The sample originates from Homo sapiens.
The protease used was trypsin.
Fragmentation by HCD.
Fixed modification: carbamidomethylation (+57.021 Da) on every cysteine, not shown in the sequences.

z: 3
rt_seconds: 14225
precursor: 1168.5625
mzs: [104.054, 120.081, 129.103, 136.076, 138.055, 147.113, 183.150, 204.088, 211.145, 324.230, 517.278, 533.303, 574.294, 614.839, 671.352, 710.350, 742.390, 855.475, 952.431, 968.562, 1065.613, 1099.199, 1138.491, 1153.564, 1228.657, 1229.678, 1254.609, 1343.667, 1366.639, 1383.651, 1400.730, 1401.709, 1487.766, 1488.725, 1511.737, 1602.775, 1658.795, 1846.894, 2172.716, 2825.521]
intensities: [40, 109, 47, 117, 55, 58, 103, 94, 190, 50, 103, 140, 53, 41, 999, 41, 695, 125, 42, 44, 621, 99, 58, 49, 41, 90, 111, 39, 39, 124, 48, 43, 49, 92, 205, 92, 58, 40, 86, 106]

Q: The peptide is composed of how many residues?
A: 31 residues in total.

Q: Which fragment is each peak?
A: 671.352: y6 | 742.390: y7 | 1065.613: y10 | 1511.737: b13 | 211.145: int PL | 533.303: y10(2+) | 855.475: y8 | 1383.651: b12 | 136.076: Y immonium | 1254.609: b11 | 120.081: F immonium | 183.150: int PL-CO | 517.278: y4 | 1602.775: y15 | 147.113: y1 | 1658.795: b14 | 1138.491: b20(2+) | 574.294: y5 | 324.230: int PLI | 1153.564: b10 | 1487.766: y14 | 1400.730: y13 | 129.103: y1-H2O | 968.562: y9 | 1228.657: y11 | 614.839: y11(2+) | 104.054: M immonium | 1366.639: b12-NH3

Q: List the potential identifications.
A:
  MSNSEIIQHLTEQFNEDSGDYPLIAPGPSWK [0.99]

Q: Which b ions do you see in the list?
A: b10, b11, b12, b13, b14 and b20.

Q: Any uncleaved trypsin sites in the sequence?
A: There are none.